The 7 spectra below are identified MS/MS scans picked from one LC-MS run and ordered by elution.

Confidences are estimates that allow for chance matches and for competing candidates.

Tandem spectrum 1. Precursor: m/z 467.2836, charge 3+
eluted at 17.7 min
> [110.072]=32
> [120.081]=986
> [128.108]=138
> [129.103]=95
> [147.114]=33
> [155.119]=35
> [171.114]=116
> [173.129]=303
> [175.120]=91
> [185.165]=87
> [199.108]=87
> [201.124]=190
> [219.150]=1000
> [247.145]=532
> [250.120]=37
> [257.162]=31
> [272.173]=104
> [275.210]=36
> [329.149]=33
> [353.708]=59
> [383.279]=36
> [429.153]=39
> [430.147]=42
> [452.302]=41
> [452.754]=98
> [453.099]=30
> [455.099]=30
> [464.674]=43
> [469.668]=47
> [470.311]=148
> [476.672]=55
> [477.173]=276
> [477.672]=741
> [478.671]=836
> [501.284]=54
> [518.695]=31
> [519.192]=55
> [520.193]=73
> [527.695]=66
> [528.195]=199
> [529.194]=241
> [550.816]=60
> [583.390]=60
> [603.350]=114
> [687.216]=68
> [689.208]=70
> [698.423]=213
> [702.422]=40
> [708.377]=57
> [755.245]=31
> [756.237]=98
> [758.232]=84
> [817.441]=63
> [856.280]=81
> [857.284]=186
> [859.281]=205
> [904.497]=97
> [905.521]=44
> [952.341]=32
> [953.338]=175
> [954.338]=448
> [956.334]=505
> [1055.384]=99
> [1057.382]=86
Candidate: RLLSLDVNDVKK, probability 90%
Modified residues: none; Formula: C61H110N18O19; Mass error: +6.8 ppm; Explained intensity: 9%; Protein's organism: Acididesulfobacillus acetoxydans
Fragment annotation: 129.103 y1-H2O, 147.114 y1, 275.210 y2, 383.279 b3, 452.302 b4-H2O, 470.311 b4, 583.390 b5, 603.350 y5, 698.423 b6, 702.422 y6, 817.441 y7

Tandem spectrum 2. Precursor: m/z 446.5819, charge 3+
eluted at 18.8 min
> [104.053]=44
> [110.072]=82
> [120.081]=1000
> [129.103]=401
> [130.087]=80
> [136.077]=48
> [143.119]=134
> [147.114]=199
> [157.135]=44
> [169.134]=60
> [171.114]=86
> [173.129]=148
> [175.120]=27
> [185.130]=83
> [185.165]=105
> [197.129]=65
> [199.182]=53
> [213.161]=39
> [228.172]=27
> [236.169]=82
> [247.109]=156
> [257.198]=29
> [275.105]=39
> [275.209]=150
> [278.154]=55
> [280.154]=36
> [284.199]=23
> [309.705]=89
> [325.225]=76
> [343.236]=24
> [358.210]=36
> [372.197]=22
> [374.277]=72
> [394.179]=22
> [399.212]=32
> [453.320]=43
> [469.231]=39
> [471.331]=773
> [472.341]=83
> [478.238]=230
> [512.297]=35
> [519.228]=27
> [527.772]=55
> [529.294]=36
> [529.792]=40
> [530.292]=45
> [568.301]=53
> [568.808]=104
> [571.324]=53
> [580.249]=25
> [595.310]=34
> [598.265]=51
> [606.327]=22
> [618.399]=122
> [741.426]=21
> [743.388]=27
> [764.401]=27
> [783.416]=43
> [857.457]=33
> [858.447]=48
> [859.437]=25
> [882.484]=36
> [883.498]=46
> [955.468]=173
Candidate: VALVPDHFTPNK, probability 99%
Modified residues: none; Formula: C62H96N16O17; Mass error: +7.4 ppm; Explained intensity: 45%; Protein's organism: Acididesulfobacillus acetoxydans
Fragment annotation: 110.072 imm(H), 120.081 imm(F), 129.103 y1-H2O, 130.087 y1-NH3, 143.119 a2, 147.114 y1, 171.114 b2, 284.199 b3, 358.210 y3, 372.197 y6^2+, 469.231 y8-H2O^2+, 478.238 y8^2+, 527.772 y9^2+, 530.292 b10-H2O^2+, 598.265 internal PDHFT, 606.327 y5, 743.388 y6, 955.468 y8
Apparently also in the isolation window: KVIIVGDVLHSR, charge 3, m/z 445.94; its peaks: 175.120 y1, 228.172 b2, 399.212 y3, 512.297 y4, 783.416 y7, 882.484 y8

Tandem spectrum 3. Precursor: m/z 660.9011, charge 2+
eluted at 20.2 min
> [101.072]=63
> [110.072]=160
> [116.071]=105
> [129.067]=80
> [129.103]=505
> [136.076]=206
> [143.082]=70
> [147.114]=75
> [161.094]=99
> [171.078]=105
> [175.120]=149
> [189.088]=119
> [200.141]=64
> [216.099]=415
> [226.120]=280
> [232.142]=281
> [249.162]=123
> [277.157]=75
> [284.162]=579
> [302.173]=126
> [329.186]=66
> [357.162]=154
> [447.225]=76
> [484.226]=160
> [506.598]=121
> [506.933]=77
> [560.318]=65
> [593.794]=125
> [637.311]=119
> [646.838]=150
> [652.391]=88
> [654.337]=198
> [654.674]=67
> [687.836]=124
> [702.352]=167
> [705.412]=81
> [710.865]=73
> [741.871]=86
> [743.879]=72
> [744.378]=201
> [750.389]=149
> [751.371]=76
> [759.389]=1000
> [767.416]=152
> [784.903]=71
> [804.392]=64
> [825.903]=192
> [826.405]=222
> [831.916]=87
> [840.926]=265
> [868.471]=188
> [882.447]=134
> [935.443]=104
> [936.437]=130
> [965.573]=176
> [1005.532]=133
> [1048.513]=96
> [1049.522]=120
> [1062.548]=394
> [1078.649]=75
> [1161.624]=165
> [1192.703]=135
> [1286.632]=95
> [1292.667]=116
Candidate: KNIFISLTEKK, probability 90%
Modified residues: none; Formula: C61H105N15O17; Mass error: +4.8 ppm; Explained intensity: 14%; Protein's organism: Acididesulfobacillus acetoxydans
Fragment annotation: 129.103 y1-H2O, 147.114 y1, 226.120 b2-NH3, 652.391 p-NH3^2+, 705.412 y6, 965.573 y8, 1078.649 y9, 1192.703 y10
Apparently also in the isolation window: STIYPQMVGHTIAVHDGR, charge 3, m/z 661.34; its peaks: 175.120 y1, 189.088 b2, 232.142 y2, 302.173 b3, 484.226 y4, 654.337 y6, 767.416 y7, 868.471 y8, 1005.532 y9, 1062.548 y10, 1161.624 y11, 1292.667 y12

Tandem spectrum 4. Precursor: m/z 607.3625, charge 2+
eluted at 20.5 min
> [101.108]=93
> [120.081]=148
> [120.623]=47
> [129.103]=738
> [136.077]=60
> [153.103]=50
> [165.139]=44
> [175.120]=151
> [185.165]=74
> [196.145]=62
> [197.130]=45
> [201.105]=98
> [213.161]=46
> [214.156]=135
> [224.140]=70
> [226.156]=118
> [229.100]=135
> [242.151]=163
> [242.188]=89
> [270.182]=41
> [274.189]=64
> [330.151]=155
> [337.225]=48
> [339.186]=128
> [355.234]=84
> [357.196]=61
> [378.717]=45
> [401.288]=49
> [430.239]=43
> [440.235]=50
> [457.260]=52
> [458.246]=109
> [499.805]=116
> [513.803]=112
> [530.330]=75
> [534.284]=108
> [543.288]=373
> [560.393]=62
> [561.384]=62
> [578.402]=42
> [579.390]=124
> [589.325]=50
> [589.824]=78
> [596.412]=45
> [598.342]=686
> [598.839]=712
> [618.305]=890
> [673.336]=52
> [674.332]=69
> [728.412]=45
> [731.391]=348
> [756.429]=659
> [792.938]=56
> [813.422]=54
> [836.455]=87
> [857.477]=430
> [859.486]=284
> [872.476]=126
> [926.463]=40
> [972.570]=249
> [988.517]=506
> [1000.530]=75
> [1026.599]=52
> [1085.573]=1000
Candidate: QLLKLPGGTMR, probability 99%
Modified residues: none; Formula: C53H96N16O14S; Mass error: +7.6 ppm; Explained intensity: 25%; Protein's organism: Acididesulfobacillus acetoxydans
Fragment annotation: 101.108 imm(K), 175.120 y1, 214.156 a2, 224.140 b2-H2O, 242.151 b2, 337.225 b3-H2O, 355.234 b3, 357.196 y7-H2O^2+, 578.402 b5-H2O, 579.390 b5-NH3, 596.412 b5, 618.305 y6, 731.391 y7, 859.486 y8, 972.570 y9
Apparently also in the isolation window: KPMTPEELLR, charge 2, m/z 607.34; its peaks: 226.156 b2, 401.288 y3, 458.246 b4, 530.330 y4, 756.429 y6, 857.477 y7, 926.463 b8, 988.517 y8, 1085.573 y9

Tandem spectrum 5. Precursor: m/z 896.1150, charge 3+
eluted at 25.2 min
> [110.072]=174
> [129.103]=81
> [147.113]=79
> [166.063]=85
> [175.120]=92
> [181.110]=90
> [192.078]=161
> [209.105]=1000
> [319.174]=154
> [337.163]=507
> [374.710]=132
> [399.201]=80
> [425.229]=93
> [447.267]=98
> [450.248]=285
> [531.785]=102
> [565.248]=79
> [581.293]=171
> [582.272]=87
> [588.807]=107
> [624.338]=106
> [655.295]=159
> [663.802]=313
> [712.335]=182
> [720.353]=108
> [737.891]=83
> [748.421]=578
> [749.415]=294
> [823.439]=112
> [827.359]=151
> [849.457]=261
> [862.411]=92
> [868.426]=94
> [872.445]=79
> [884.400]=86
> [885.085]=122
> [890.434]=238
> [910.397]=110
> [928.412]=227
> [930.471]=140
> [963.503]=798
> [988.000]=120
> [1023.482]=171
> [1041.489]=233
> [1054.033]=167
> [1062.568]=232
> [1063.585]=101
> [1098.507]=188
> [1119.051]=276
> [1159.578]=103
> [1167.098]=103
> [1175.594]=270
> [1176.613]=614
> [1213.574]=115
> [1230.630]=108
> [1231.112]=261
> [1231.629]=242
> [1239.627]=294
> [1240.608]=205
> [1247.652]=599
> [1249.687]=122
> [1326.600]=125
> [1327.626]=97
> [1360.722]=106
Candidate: AHQIMMDTIGNNIANVNTPGFKGSR, probability 99%
Modified residues: none; Formula: C113H184N36O36S2; Mass error: +4.3 ppm; Explained intensity: 80%; Protein's organism: Acididesulfobacillus acetoxydans
Fragment annotation: 110.072 imm(H), 175.120 y1, 181.110 a2, 209.105 b2, 319.174 y3, 337.163 b3, 374.710 y7^2+, 399.201 internal IGNN, 425.229 y8^2+, 447.267 y4, 450.248 b4, 531.785 y10^2+, 581.293 b5, 588.807 y11^2+, 624.338 y12^2+, 655.295 b12-NH3^2+, 663.802 b12^2+, 712.335 b6, 720.353 b13^2+, 737.891 y14^2+, 748.421 y7, 823.439 y16^2+, 827.359 b7, 849.457 y8, 862.411 b16^2+, 890.434 p-NH3^3+, 910.397 b8-H2O, 928.412 b8, 963.503 y9, 988.000 y19^2+, 1023.482 b9-H2O, 1041.489 b9, 1062.568 y10, 1098.507 b10, 1119.051 y21^2+, 1159.578 y11-NH3, 1175.594 y22^2+, 1176.613 y11, 1230.630 y12-NH3, 1231.112 y23-NH3^2+, 1239.627 y23^2+, 1247.652 y12, 1326.600 b12, 1360.722 y13

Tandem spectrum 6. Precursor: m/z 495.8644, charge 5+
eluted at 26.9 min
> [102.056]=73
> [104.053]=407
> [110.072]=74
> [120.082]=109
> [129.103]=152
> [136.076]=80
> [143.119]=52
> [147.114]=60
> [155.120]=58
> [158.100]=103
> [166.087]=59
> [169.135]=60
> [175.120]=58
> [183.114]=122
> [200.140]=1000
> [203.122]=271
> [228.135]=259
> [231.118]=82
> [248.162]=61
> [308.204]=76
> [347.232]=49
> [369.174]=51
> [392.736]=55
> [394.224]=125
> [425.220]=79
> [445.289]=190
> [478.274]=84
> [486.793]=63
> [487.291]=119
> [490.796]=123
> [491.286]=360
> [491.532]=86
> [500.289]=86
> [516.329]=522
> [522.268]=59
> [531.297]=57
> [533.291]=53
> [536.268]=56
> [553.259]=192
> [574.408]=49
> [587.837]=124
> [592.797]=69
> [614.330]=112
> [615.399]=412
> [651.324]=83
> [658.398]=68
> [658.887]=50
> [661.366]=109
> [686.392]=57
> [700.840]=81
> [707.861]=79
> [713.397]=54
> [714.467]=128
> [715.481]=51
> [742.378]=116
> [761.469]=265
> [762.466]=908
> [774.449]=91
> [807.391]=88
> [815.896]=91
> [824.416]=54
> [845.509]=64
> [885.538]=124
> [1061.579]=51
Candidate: MVNIAMHGHNPVLSEMVVAAARK, probability 90%
Modified residues: none; Formula: C106H179N33O29S3; Mass error: +6.0 ppm; Explained intensity: 38%; Protein's organism: Acididesulfobacillus acetoxydans
Fragment annotation: 102.056 imm(E), 104.053 imm(M), 110.072 imm(H), 129.103 y1-H2O, 147.114 y1, 203.122 a2, 231.118 b2, 308.204 y6^2+, 369.174 b10^3+, 445.289 y4, 516.329 y5, 531.297 y10^2+, 553.259 b10^2+, 587.837 y11^2+, 615.399 y6, 651.324 b12^2+, 707.861 b13^2+, 714.467 y7, 742.378 b14-H2O^2+, 807.391 b15-NH3^2+, 815.896 b15^2+, 845.509 y8, 1061.579 y10
Apparently also in the isolation window: RYIDLIVNPEVR, charge 3, m/z 496.29; its peaks: 175.120 y1, 500.289 y4, 614.330 y5, 661.366 b5, 713.397 y6

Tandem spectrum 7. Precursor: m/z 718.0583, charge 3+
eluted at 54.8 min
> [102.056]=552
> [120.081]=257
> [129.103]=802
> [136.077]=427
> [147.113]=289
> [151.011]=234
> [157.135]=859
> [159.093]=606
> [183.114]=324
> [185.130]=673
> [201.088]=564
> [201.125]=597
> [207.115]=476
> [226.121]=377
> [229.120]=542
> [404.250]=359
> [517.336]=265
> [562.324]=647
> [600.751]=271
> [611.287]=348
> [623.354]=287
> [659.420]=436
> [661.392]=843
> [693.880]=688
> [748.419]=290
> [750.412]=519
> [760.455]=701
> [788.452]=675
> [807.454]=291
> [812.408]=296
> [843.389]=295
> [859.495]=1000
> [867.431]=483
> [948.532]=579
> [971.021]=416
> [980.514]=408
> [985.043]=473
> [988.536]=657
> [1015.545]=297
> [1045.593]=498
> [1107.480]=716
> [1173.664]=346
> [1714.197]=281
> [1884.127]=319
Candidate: EVEPQVQGILAEAEAALSGLK, probability 99%
Modified residues: none; Formula: C94H158N24O33; Mass error: +5.0 ppm; Explained intensity: 35%; Protein's organism: Acididesulfobacillus acetoxydans
Fragment annotation: 102.056 a1, 129.103 y1-H2O, 147.113 y1, 201.125 a2, 229.120 b2, 404.250 y4, 517.336 y5, 623.354 internal PQVQGI, 659.420 y7, 788.452 y8, 859.495 y9, 867.431 b8, 980.514 b9, 988.536 y10
Apparently also in the isolation window: IAWEEAEHASKFAELLGEVVVADTKK, charge 4, m/z 718.38; its peaks: 185.130 b2, 562.324 y5, 661.392 y6, 760.455 y7, 1045.593 y10

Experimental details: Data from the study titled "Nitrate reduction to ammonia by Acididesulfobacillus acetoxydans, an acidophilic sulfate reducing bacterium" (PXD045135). Derived from Acididesulfobacillus acetoxydans. Sample details: strain: DSM 29876; material: cells; medium: anoxic basal medium with glycerol and yeast extract; time: mid-exponential phase; treatment: nitrate as electron acceptor (20 mM nitrate). The peptides come from proteins digested with trypsin. The instrument was Orbitrap Exploris 480, and the fragmentation method was HCD.